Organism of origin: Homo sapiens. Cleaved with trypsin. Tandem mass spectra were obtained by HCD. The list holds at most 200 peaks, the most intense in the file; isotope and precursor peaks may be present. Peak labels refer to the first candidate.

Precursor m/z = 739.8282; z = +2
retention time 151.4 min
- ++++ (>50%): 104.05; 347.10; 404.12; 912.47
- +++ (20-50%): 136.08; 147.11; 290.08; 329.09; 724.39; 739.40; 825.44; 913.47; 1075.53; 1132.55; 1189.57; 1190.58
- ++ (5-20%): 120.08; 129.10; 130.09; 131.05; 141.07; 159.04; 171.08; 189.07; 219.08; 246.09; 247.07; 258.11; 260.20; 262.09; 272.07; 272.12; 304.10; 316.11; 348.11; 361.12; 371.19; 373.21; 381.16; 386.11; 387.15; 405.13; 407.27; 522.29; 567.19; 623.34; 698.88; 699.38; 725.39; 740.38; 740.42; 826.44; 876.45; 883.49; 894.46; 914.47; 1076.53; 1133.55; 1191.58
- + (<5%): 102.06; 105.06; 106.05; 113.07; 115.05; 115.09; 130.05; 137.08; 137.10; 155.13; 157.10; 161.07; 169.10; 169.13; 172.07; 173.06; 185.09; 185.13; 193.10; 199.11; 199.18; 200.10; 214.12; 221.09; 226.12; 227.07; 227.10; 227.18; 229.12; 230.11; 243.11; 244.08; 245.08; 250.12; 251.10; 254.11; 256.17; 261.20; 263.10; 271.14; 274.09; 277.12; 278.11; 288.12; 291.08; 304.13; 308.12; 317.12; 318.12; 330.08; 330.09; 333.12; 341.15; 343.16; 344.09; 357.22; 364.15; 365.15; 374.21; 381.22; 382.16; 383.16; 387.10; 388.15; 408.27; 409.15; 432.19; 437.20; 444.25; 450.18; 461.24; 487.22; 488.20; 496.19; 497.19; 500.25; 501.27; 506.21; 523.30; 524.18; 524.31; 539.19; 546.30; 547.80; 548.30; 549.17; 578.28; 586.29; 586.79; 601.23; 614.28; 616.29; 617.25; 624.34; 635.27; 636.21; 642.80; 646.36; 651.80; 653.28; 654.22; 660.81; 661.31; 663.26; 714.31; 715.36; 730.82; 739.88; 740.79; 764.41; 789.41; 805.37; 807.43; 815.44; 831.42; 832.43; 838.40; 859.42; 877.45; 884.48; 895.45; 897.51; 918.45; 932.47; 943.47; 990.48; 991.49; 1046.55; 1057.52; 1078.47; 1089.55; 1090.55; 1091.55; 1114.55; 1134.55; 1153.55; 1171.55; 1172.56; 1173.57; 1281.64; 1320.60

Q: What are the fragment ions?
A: imm(M) (104.05); imm(M) M+1 (105.06); int GG (115.05); imm(F) (120.08); y1-H2O+ (129.10); y1-NH3+ (130.09); a1+ (131.05); imm(Y) (136.08); imm(Y) M+1 (137.08); y1+ (147.11); b1+ (159.04); int MG-CO (161.07); int MG (189.07); int GY-CO (193.10); int GY (221.09); int MGG (246.09); int YS (251.10); y2+ (260.20); y2+ M+1 (261.20); a2+ (262.09); int DF (263.10); b2-H2O+ (272.07); int GGY (278.11); b2+ (290.08); b2+ M+1 (291.08); int GYS (308.12); b3-H2O+ (329.09); b3-H2O+ M+1 (330.09); b3+ (347.10); b3+ M+1 (348.11); int TDF (364.15); int GGYS (365.15); b4-H2O+ (386.11); b4+ (404.12); b4+ M+1 (405.13); y3+ (407.27); y3+ M+1 (408.27); int MGGY (409.15); y4+ (522.29); y4+ M+1 (523.30); a5+ (539.19); b5-H2O+ (549.17); b5+ (567.19); y11-H2O++ (586.29); y11-H2O++ M+1 (586.79); y5+ (623.34); y5+ M+1 (624.34); b6-H2O+ (636.21); y12-H2O++ (651.80); b6+ (654.22); y12++ (660.81); y12++ M+1 (661.31); y6+ (724.39); y6+ M+1 (725.39); prec-H2O++ (730.82); y7-H2O+ (807.43); y7+ (825.44); y7+ M+1 (826.44); y8-H2O+ (894.46); y8-H2O+ M+1 (895.45); y8+ (912.47); y8+ M+1 (913.47); y8+ M+2 (914.47); y9-H2O+ (1057.52); y9+ (1075.53); y9+ M+1 (1076.53); y10-H2O+ (1114.55); y10+ (1132.55); y10+ M+1 (1133.55); y10+ M+2 (1134.55); y11-H2O+ (1171.55); y11-H2O+ M+1 (1172.56); y11-H2O+ M+2 (1173.57); y11+ (1189.57); y11+ M+1 (1190.58); y11+ M+2 (1191.58); y12+ (1320.60)

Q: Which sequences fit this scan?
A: (+43.01)-DMGGYSTTTDFIK [99%]

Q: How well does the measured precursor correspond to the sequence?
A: Error in ppm: +1.6 (calculated m/z 739.8270).

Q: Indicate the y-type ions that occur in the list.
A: y1, y2, y3, y4, y5, y6, y7, y8, y9, y10, y11 and y12.

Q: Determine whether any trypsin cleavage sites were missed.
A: No, none.